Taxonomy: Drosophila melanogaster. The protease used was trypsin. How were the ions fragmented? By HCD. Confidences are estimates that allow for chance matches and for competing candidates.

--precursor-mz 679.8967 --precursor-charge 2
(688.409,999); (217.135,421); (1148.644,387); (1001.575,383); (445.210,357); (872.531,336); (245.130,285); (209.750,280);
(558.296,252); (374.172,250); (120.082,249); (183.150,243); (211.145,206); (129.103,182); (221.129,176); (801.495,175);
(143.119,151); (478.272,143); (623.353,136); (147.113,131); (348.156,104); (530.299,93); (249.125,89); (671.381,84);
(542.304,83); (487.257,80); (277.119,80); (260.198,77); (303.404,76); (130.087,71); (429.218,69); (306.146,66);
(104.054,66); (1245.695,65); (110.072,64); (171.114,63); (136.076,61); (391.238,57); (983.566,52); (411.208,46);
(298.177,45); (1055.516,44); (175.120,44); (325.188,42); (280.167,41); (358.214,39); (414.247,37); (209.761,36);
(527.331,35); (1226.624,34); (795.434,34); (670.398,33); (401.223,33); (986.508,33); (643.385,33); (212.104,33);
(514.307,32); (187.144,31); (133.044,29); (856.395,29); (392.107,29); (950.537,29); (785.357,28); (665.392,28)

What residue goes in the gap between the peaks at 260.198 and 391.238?
gap=131.040; residue=methionine (M); residue mass=131.040

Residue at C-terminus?
K = lysine.

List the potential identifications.
IPFEAIPISMLK
Confidence: very strong, 99%

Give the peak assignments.
* 104.054 = imm(M)
* 120.082 = imm(F)
* 129.103 = y1-H2O
* 130.087 = y1-NH3
* 147.113 = y1
* 183.150 = a2
* 211.145 = b2
* 217.135 = internal PF-CO
* 245.130 = internal PF
* 249.125 = internal FE-CO
* 260.198 = y2
* 277.119 = internal FE
* 280.167 = internal PIS-H2O
* 298.177 = internal PIS
* 348.156 = internal FEA
* 358.214 = b3
* 374.172 = internal PFE
* 391.238 = y3
* 429.218 = internal PISM
* 445.210 = internal PFEA
* 478.272 = y4
* 487.257 = b4
* 530.299 = a5
* 542.304 = internal PISML
* 558.296 = b5
* 623.353 = y11++
* 643.385 = a6
* 670.398 = y6-H2O
* 671.381 = b6
* 688.409 = y6
* 801.495 = y7
* 872.531 = y8
* 950.537 = b9-H2O
* 983.566 = y9-H2O
* 1001.575 = y9
* 1148.644 = y10
* 1245.695 = y11

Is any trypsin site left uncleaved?
There are none.

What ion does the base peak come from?
Ion: y6. m/z: 688.409. Corresponds to the last 6 residues (PISMLK), charge 1+.

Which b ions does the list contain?
b2, b3, b4, b5 and b6.